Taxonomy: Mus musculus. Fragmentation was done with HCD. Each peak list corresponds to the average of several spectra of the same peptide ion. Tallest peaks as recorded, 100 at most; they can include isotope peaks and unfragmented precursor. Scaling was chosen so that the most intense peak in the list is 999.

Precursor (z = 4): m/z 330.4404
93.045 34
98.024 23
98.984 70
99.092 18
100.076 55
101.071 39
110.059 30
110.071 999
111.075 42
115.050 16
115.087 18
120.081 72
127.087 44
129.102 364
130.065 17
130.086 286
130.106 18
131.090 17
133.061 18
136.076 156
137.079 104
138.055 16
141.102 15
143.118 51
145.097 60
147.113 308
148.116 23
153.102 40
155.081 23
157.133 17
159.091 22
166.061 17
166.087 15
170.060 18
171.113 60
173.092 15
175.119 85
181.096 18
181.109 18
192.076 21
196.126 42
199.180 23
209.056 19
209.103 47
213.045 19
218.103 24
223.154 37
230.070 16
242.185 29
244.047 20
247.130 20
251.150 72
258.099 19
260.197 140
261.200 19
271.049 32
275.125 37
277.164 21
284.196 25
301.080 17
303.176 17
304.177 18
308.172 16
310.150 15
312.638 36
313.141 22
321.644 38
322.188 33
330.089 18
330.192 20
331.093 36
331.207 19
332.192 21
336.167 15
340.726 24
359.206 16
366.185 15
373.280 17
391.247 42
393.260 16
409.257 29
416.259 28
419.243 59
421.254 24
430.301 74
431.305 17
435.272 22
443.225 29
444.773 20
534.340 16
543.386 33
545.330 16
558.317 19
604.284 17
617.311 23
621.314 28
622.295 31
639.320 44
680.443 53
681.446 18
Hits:
#1 EVATSC[Carbamidomethyl]KLGILK, 0.99
PTMs: carbamidomethylation on C6
Intensity explained: 27%
Organism: Mus musculus
Fragment ions: 129.102 y1-18, 130.086 y1-17, 130.106 y1-18+i, 131.090 y1-17+i, 147.113 y1, 148.116 y1+i, 242.185 y2-18, 260.197 y2, 261.200 y2+i, 373.280 y3, 416.259 y7^2, 430.301 y4, 431.305 y4+i, 543.386 y5